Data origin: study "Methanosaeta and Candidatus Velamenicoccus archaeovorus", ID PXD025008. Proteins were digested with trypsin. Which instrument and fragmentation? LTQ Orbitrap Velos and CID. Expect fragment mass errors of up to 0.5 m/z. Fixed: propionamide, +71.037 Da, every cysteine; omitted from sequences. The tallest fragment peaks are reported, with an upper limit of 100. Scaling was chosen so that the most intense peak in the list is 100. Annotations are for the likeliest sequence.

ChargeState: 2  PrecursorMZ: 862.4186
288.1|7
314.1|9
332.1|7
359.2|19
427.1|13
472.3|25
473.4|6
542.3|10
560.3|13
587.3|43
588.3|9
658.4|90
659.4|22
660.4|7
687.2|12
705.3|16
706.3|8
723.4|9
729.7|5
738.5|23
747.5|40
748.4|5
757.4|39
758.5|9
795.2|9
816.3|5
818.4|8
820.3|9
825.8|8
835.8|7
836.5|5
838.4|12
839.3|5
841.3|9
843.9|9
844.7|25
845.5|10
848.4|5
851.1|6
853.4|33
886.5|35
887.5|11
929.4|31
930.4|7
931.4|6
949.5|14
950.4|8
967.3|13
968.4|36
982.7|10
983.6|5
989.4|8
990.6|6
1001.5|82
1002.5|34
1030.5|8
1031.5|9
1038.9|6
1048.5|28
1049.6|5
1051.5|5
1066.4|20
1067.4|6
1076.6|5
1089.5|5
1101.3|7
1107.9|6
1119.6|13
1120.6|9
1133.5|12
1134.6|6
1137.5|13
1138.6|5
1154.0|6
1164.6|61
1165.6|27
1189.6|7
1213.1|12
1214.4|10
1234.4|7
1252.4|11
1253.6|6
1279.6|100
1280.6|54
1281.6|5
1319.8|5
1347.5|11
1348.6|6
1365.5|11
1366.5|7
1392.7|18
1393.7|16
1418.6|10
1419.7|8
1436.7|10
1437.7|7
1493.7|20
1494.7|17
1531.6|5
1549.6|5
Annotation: y2 +LR (288.1), y3 +A (359.2), y4 +L (472.3), y5 +D (587.3), y6 +A (658.4), y7 +V (757.4), y8 +E (886.5), y9 +D (1001.5), y10 +Y (1164.6), y11 +D (1279.6), y12 +I (1392.7), y13 +T (1493.7), y13^2 (747.5), b3 +TET (332.1), b5 +ID (560.3), b6 +Y (723.4), b7 +D (838.4), b8 +E (967.3), b9 +V (1066.4), b10 +A (1137.5), b11 +D (1252.4), b12 +L (1365.5), b13 +A (1436.7), b14 +L (1549.6), y13-H2O^2 (738.5), b3-H2O (314.1), b5-H2O (542.3), b6-H2O (705.3), b7-H2O (820.3), b9-H2O (1048.5), b11-H2O (1234.4), b12-H2O (1347.5), b13-H2O (1418.6), b14-H2O (1531.6), prec-H2O^2 (853.4), y4+i (473.4), y5+i (588.3), y6+i (659.4), y7+i (758.5), b7+i (839.3), y8+i (887.5), y9+i (1002.5), b9-H2O+i (1049.6), b9+i (1067.4), b10+i (1138.6), y10+i (1165.6), b11+i (1253.6), y11+i (1280.6), b12+i (1366.5), y12+i (1393.7), b13-H2O+i (1419.7), b13+i (1437.7), y13+i (1494.7)
Candidate: TETIDYDEVADLALR
Confidence: confident
Error: -5.0 ppm
Explained intensity: 72%